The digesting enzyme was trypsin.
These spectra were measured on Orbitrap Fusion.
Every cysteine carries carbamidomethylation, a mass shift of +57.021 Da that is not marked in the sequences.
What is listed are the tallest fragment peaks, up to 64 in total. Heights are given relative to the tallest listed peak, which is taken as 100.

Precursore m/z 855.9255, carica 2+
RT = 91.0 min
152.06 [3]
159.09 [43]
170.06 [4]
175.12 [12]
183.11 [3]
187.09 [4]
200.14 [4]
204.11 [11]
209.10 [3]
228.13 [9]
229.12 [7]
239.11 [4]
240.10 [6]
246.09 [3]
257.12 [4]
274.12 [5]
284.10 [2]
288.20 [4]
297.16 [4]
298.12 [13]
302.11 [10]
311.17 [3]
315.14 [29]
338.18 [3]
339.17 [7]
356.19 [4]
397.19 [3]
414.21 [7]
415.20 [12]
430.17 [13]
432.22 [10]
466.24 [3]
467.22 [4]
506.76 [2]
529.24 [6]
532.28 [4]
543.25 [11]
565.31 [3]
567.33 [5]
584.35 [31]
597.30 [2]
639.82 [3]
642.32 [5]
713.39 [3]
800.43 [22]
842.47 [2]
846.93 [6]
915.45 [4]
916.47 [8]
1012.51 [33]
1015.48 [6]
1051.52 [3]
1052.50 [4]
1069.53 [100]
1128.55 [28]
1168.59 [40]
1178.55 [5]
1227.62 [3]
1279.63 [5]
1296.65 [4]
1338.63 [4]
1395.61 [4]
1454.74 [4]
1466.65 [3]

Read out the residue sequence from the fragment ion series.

The precursor ion (m/z 855.9255, charge 2+) has a neutral mass of 1709.836 Da.

From the C-terminus, the y series, with water plus one proton (19.018) as its origin:
y1 175.12: +156.10 = R
y2 288.20: +113.08 = L/I
y? 584.35: +296.15 = a gap that this step does not resolve
y? 713.39: +129.04 = E
y? 800.43: +87.04 = S
y? 915.45: +115.02 = D
y? 1012.51: +97.06 = P
y? 1069.53: +57.02 = G
y? 1168.59: +99.06 = V
y? 1296.65: +128.06 = Q
Subtracting the last y ion from MH+: 414.19 = a gap that this step does not resolve

Beginning at a proton (1.007), read the b ions from the N-terminus:
b2 229.12: +228.11 = a gap consistent with D + L/I, or E + V, or M + P
b3 415.20: +186.08 = W
b4 543.25: +128.05 = Q
b5 642.32: +99.07 = V

From these steps alone: [gap 228.11]WQVGPDSE[gap 296.15]LR. Mass does not tell L from I, so L stands for either.

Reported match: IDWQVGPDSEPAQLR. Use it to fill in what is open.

Gap 228.11 -> ID (228.111)
Gap 296.15 -> PAQ (296.148)
The whole peptide comes to 1709.837 Da, against 1709.836 measured.

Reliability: very strong
Identified fragments: y1 (175.12), y2 (288.20), y5 (584.35), y6 (713.39), y7 (800.43), y8 (915.45), y9 (1012.51), y9²⁺ (506.76), y10 (1069.53), y11 (1168.59), y12 (1296.65), b2 (229.12), b3 (415.20), b4 (543.25), b5 (642.32), y5-NH3 (567.33), y10-H2O (1051.52), y10-NH3 (1052.50), y12-NH3 (1279.63), y12-H2O²⁺ (639.82), b3-H2O (397.19), internal QV-CO (200.14), internal QV (228.13), internal DW-CO (274.12), internal PAQ (297.16), internal DW (302.11), internal WQ (315.14), internal WQV (414.21), internal DWQ (430.17), internal DWQV (529.24), W immonium (159.09)